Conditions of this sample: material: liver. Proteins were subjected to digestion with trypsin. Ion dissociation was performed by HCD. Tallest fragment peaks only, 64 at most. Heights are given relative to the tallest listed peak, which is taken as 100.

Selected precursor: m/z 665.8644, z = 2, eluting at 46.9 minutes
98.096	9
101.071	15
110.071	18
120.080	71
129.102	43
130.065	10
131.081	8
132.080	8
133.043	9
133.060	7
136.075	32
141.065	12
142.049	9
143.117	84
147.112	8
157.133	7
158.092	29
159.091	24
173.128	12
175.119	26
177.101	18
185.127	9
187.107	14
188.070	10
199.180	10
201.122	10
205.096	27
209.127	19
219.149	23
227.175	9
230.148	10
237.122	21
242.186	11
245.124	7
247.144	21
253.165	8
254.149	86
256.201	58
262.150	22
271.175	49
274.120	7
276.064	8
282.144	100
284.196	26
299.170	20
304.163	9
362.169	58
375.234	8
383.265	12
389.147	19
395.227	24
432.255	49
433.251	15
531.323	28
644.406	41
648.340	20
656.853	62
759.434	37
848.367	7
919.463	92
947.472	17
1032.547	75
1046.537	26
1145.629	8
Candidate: (cam)-QLLC(cam)DLVGISR
Conf.: fair, 75%
Annotated peaks:
imm(Q)	101.071
imm(C(cam))	133.043
a1+	158.092
internal IS-CO	173.128
y1+	175.119
internal LL-CO	199.180
internal IS	201.122
internal LL	227.175
y2-NH3+	245.124
y2+	262.150
a2+	271.175
internal LC(cam)	274.120
internal C(cam)D	276.064
b2-NH3+	282.144
b2+	299.170
y3+	375.234
internal LVGI	383.265
internal LC(cam)D	389.147
b3-NH3+	395.227
y4+	432.255
y5+	531.323
y6+	644.406
prec-H2O++	656.853
y7+	759.434
y8+	919.463
y9+	1032.547
y10+	1145.629